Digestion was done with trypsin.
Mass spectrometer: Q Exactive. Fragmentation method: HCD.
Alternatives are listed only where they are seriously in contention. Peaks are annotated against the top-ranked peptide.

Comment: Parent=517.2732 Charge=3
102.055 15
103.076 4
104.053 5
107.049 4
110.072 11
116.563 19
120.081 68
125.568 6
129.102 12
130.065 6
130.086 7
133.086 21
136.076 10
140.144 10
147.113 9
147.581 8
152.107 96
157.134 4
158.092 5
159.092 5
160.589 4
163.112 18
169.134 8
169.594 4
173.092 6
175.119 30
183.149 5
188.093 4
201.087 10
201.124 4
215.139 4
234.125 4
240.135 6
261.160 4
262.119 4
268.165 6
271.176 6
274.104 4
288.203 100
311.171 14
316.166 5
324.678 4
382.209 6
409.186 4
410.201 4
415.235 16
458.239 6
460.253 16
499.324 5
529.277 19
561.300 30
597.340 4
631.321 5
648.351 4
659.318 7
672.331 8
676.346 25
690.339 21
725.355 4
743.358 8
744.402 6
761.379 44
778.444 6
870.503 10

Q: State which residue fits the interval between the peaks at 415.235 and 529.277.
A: The gap amounts to 114.042; the matching residue is asparagine (N) at residue mass 114.043.

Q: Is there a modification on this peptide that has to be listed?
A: Yes, it has crotonylation on K3.

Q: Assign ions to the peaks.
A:
175.119: y1
288.203: y2
460.253: y4
561.300: y5
690.339: y6
761.379: y7
415.235: b3
529.277: b4
676.346: b5
158.092: y1-NH3
271.176: y2-NH3
672.331: y6-H2O
659.318: b5-NH3
648.351: a5
173.092: internal-AE-CO
201.087: internal-AE
234.125: internal-NF-CO
261.160: internal-FL
262.119: internal-NF
268.165: internal-AK(cr)
274.104: internal-TGD
311.171: internal-K(cr)N
382.209: internal-AK(cr)N
458.239: internal-K(cr)NF
102.055: imm E
120.081: imm F

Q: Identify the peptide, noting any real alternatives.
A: FAK(cr)NFLAETGDIR - 0.99

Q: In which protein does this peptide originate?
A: 3-methyl-2-oxobutanoate hydroxymethyltransferase (panB, Q8X929), residues 229 to 241.

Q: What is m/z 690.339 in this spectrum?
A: For m/z 690.339, the assignment is y6: the last 6 residues (ETGDIR), charge 1+.

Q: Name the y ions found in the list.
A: y1, y2, y4, y5, y6 and y7.